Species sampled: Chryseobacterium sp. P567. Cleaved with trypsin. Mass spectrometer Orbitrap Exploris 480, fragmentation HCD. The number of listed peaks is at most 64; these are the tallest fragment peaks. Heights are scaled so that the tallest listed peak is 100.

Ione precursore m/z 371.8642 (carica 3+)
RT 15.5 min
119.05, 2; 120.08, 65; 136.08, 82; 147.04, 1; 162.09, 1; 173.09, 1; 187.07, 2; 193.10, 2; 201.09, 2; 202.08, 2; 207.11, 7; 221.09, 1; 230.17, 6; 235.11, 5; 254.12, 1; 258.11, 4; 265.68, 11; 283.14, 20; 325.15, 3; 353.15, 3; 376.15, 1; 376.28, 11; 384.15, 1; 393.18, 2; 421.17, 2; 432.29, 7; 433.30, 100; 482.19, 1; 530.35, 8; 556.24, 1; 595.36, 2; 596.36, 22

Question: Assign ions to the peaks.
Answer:
376.28 y1
433.30 y2
530.35 y3
265.68 y3(2+)
235.11 b2
421.17 b4
207.11 a2
393.18 a4
173.09 internal AE-CO
187.07 internal EG
193.10 internal GY-CO
201.09 internal AE
221.09 internal GY
258.11 internal AEG
136.08 imm Y
230.17 whole tag

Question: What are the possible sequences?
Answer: {"YAEGYPGK[+229.1629]": "98%"}